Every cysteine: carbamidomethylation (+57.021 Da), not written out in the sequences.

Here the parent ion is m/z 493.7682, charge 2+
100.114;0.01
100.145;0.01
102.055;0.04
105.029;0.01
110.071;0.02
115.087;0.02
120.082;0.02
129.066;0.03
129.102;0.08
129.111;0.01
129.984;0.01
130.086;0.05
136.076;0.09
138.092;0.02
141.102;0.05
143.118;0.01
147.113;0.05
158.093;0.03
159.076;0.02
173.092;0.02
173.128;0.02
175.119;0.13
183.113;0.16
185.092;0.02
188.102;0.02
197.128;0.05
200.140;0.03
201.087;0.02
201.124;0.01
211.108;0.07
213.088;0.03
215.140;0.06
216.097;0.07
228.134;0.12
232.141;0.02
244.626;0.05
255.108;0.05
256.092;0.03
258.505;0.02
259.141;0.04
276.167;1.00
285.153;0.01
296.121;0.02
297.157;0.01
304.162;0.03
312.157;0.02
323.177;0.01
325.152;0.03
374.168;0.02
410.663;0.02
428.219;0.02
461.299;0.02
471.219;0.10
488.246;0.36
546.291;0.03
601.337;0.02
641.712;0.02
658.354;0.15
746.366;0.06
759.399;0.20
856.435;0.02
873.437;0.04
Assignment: LNTGIPDTR 0.99
Theoretical neutral mass: 985.5193 Da | Error: +2.6 ppm | Bonds covered: 7 of 8 | Precursor neutral mass: 985.522 Da | Order taken from the database: P6-D7
Peak labels:
175.12 y_1
276.17 y_2
488.25 y_4
244.63 y_4²⁺
601.34 y_5
658.35 y_6
759.40 y_7
873.44 y_8
228.13 b_2
158.09 y_1-NH3
259.14 y_2-NH3
374.17 y_3-NH3
471.22 y_4-NH3
428.22 y_8-H2O²⁺
211.11 b_2-NH3
312.16 b_3-NH3
200.14 a_2
159.08 int. TG
185.09 int. PD-CO
188.10 int. NT-CO
213.09 int. PD
216.10 int. NT

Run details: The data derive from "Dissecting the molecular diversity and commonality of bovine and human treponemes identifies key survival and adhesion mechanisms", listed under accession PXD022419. Conditions of this sample: material: cell pellet. Cleaved with trypsin. The instrument in this experiment was Q Exactive.